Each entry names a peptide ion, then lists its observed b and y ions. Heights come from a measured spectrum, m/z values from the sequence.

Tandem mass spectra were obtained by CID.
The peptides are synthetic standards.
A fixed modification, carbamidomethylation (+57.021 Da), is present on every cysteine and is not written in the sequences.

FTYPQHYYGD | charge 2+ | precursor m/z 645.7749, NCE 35
1157.505; 3% (b9)
1143.474; 6% (y9)
1100.484; 20% (b8)
1042.427; 42% (y8)
937.420; 12% (b7)
879.363; 100% (y7)
782.310; 4% (y6)
774.357; 35% (b6)
654.252; 15% (y5)
637.298; 44% (b5)
579.256; 14% (b9²⁺)
572.241; 32% (y9²⁺)
550.745; 11% (b8²⁺)
521.717; 68% (y8²⁺)
517.193; 49% (y4)
509.239; 4% (b4)
469.214; 2% (b7²⁺)
440.185; 5% (y7²⁺)
412.187; 5% (b3)
391.659; 3% (y6²⁺)
387.682; 3% (b6²⁺)
354.130; 8% (y3)
249.123; 13% (b2)
191.066; 3% (y2)

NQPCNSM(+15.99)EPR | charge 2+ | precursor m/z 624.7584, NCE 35
1074.398; 1% (b9)
1006.408; 78% (y8)
977.345; 2% (b8)
909.355; 2% (y7)
749.325; 3% (y6)
635.282; 3% (y5)
614.235; 2% (b5)
567.737; 4% (y9²⁺)
548.250; 1% (y4)
503.708; 100% (y8²⁺)
401.214; 3% (y3)
272.172; 6% (y2)
243.109; 14% (b2)

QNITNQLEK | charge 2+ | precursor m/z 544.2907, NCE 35
959.516; 9% (y8)
941.469; 58% (b8)
845.473; 32% (y7)
812.426; 11% (b7)
699.342; 5% (b6)
517.298; 8% (y4)
480.261; 61% (y8²⁺)
457.241; 9% (b4)
423.240; 100% (y7²⁺)
389.239; 42% (y3)
356.193; 8% (b3)
316.174; 9% (y5²⁺)
276.155; 17% (y2)
243.109; 30% (b2)

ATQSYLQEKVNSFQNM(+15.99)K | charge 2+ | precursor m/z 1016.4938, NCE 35
1738.839; 12% (b15)
1731.837; 8% (y14)
1644.805; 6% (y13)
1624.797; 27% (b14)
1496.738; 21% (b13)
1481.742; 45% (y12)
1368.658; 44% (y11)
1349.670; 23% (b12)
1262.638; 53% (b11)
1240.599; 52% (y10)
1148.595; 100% (b10)
1111.556; 73% (y9)
1049.526; 11% (b9)
983.461; 82% (y8)
980.975; 14% (y16²⁺)
943.441; 21% (b16²⁺)
930.451; 14% (y15²⁺)
921.431; 59% (b8)
884.393; 94% (y7)
869.923; 11% (b15²⁺)
866.422; 33% (y14²⁺)
822.906; 18% (y13²⁺)
812.902; 3% (b14²⁺)
792.389; 20% (b7)
770.350; 45% (y6)
748.873; 3% (b13²⁺)
741.375; 11% (y12²⁺)
684.832; 5% (y11²⁺)
683.318; 23% (y5)
675.338; 3% (b12²⁺)
664.330; 12% (b6)
574.801; 2% (b10²⁺)
556.282; 3% (y9²⁺)
551.246; 9% (b5)
536.250; 14% (y4)
525.267; 2% (b9²⁺)
492.234; 3% (y8²⁺)
408.191; 20% (y3)
388.183; 5% (b4)
301.151; 3% (b3)
294.148; 2% (y2)

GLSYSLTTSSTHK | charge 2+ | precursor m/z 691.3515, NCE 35
1235.590; 12% (b12)
1211.590; 11% (y11)
1124.558; 15% (y10)
961.495; 72% (y9)
910.452; 6% (b9)
874.463; 56% (y8)
823.420; 4% (b8)
761.379; 100% (y7)
722.372; 3% (b7)
662.841; 21% (y12²⁺)
660.331; 72% (y6)
621.324; 9% (b6)
618.299; 10% (b12²⁺)
606.299; 90% (y11²⁺)
562.783; 28% (y10²⁺)
559.283; 31% (y5)
508.240; 7% (b5)
481.251; 7% (y9²⁺)
472.251; 24% (y4)
437.735; 2% (y8²⁺)
421.208; 1% (b4)
385.219; 6% (y3)
381.193; 2% (y7²⁺)
284.172; 6% (y2)
258.145; 8% (b3)

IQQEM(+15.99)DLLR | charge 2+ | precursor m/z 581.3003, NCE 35
987.482; 8% (b8)
920.451; 100% (y7)
874.398; 4% (b7)
792.392; 25% (y6)
761.313; 4% (b6)
663.349; 12% (y5)
646.286; 4% (b5)
524.758; 25% (y8²⁺)
516.314; 40% (y4)
499.251; 6% (b4)
460.729; 11% (y7²⁺)
401.287; 7% (y3)
370.208; 7% (b3)
288.203; 9% (y2)
242.150; 31% (b2)
175.119; 6% (y1)